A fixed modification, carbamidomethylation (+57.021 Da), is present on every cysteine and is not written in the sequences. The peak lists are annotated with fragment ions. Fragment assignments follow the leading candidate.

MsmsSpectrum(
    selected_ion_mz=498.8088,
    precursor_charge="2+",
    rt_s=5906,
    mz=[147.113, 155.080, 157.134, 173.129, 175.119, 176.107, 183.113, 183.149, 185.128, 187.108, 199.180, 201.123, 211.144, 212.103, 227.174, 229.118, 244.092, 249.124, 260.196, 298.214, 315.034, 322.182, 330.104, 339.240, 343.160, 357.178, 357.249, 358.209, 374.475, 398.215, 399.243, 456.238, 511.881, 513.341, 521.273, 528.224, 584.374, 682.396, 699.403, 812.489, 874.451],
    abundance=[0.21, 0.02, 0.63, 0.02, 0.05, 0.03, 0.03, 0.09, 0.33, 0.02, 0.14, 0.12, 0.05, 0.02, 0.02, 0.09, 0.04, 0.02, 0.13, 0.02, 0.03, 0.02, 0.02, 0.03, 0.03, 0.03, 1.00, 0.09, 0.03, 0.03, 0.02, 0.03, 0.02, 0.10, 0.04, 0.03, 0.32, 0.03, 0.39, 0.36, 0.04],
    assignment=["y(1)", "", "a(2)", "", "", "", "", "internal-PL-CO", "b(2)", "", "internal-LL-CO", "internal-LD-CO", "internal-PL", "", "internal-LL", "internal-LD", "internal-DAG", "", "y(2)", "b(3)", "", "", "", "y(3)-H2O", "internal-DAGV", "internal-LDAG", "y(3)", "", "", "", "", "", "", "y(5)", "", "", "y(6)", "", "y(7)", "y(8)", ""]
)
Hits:
1) ALLDAGVPLK: 99%
Intensity explained: 87%
Bonds covered: 7 of 9
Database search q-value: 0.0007
From protein: Polyribonucleotide nucleotidyltransferase (pnp, Q6MMS2)
Residues: 452-461
Cleavage: one end was not made by the enzyme

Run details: Sample conditions: organism: Bdellovibrio bacteriovorus; material: cells; extract: whole cell extract; method: Q Exactive, HCD, 120 min gradient. Proteolytic enzyme: trypsin. Ions fragmented via HCD.